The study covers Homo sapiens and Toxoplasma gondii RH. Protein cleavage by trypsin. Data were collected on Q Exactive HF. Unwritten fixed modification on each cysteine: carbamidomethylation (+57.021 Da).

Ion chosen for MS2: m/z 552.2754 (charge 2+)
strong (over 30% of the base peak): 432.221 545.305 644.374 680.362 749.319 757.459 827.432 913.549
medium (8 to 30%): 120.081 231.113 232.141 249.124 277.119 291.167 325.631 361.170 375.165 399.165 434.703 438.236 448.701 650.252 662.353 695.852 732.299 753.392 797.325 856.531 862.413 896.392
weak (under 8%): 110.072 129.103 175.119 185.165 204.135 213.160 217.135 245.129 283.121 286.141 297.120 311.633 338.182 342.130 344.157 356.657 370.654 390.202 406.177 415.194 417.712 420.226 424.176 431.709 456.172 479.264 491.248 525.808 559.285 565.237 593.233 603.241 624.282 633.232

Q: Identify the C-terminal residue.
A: K (lysine).

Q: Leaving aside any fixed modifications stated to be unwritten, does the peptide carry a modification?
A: No modification to report.

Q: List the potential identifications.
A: {"EFFELFSGK": "99%"}

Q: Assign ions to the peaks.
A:
* 120.081 = Imm-F
* 129.103 = y1-H2O
* 204.135 = y2
* 249.124 = a2
* 277.119 = b2
* 291.167 = y3
* 390.202 = int. FEL
* 406.177 = b3-H2O
* 420.226 = y4-H2O
* 438.236 = y4
* 662.353 = y6-H2O
* 680.362 = y6
* 827.432 = y7

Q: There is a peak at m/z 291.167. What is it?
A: The peak at m/z 291.167 is the ion y3, which here means the last 3 residues (SGK), charge 1+.